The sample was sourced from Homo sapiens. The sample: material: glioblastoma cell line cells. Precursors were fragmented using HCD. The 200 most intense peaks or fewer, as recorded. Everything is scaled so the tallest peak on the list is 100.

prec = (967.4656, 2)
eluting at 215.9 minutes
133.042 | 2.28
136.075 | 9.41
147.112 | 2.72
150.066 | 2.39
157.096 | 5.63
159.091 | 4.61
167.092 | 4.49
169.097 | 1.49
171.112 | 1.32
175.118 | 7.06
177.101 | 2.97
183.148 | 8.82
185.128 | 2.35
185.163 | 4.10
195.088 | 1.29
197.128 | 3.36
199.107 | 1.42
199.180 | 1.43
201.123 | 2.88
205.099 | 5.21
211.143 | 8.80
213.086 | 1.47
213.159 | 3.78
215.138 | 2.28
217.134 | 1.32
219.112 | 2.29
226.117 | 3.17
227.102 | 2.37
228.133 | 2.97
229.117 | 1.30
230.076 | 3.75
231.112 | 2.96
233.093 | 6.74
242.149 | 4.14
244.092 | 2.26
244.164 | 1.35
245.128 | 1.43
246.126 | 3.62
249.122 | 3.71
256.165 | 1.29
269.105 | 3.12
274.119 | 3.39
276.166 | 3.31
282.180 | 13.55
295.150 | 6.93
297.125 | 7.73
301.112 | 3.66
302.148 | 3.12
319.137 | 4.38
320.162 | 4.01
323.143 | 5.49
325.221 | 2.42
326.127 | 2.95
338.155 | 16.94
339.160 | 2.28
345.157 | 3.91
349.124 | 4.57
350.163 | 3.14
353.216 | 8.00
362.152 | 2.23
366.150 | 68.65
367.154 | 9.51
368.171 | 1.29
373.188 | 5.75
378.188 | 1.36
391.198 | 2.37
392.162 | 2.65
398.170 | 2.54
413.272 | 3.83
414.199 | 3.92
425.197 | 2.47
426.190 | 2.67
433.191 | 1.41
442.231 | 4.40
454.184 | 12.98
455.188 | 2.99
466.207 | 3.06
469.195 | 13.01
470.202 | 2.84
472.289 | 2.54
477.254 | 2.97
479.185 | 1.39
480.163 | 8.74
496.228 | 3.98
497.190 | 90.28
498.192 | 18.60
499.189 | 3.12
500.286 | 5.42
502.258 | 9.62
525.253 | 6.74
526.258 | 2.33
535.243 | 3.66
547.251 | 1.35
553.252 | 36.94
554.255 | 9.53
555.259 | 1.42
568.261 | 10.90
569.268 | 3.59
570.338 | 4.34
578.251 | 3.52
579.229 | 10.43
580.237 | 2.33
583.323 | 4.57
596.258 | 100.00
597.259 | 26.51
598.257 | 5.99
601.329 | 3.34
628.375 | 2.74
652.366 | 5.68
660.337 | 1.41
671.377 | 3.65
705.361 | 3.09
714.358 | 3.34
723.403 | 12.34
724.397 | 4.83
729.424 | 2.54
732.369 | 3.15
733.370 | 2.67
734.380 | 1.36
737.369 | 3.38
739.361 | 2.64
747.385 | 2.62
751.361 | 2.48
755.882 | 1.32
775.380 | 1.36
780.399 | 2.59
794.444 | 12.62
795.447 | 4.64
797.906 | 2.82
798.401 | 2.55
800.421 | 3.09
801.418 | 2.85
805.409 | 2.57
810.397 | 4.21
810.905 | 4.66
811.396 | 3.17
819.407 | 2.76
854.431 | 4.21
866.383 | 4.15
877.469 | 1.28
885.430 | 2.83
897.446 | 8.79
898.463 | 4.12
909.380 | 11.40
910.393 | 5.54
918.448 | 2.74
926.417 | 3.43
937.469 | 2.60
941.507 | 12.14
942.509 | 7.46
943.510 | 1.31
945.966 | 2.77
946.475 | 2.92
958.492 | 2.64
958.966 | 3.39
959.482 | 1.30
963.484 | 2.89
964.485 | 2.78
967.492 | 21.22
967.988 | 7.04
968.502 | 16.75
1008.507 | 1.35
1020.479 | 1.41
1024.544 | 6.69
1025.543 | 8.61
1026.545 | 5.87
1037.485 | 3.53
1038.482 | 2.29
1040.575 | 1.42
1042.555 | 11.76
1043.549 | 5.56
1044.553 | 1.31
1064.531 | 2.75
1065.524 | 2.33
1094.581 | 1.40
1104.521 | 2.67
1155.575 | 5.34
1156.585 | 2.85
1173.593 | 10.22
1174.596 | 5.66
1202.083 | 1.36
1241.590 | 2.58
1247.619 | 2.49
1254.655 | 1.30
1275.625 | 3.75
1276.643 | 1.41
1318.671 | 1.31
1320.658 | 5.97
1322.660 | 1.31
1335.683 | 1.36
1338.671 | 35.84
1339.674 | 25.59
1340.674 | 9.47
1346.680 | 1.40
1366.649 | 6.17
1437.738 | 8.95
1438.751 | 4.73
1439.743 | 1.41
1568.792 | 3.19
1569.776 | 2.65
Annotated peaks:
297.125 → y2 +MF
398.170 → y3 +T
897.446 → y8
1025.543 → y9 +K
1338.671 → y12 +PTD
1437.738 → y13 +V
366.150 → b4
497.190 → b5 +M
596.258 → b6 +V
909.380 → b9 +PTD
1037.485 → b10 +K
1247.619 → b12 +PL
819.407 → b16^2+
1320.658 → y12-H2O
479.185 → b5-H2O
578.251 → b6-H2O
810.397 → b16-H2O^2+
338.155 → a4
469.195 → a5
568.261 → a6
167.092 → int(GH-CO)
171.112 → int(PT-CO)
183.148 → int(PL-CO)
185.128 → int(LA)
195.088 → int(GH)
197.128 → int(VP)
199.107 → int(PT)
205.099 → int(TM-CO)
211.143 → int(PL)
219.112 → int(AF)
231.112 → int(FT-H2O)
233.093 → int(TM)
249.122 → int(FT)
256.165 → int(LAA)
269.105 → int(HM)
282.180 → int(PLA)
326.127 → int(GHM)
353.216 → int(PLAA)
368.171 → int(HMV)
391.198 → int(AAFT)
425.197 → int(GHMV)
500.286 → int(PLAAF)
601.329 → int(PLAAFT)
652.366 → int(PTDKPL)
339.160 → a4 isotope
367.154 → b4 isotope
470.202 → a5 isotope
498.192 → b5 isotope
569.268 → a6 isotope
597.259 → b6 isotope
598.257 → b6 2nd isotope
810.905 → b16-H2O^2+ isotope
1026.545 → y9 isotope
1038.482 → b10 isotope
1339.674 → y12 isotope
1340.674 → y12 2nd isotope
1438.751 → y13 isotope
1439.743 → y13 2nd isotope
Sequence: [Carbamyl]-GAGHMVPTDKPLAAFTMF
Match confidence: 0.90
Other possibilities: none
Molecular formula: C87H132N22O24S2 | Theoretical neutral mass: 1932.9226 Da | Protein's organism: Homo sapiens | Neutral mass: 1932.917 Da | Residues the ladder does not order: G1-H4, P7-D9, P11-L12, A13-F15, M17-F18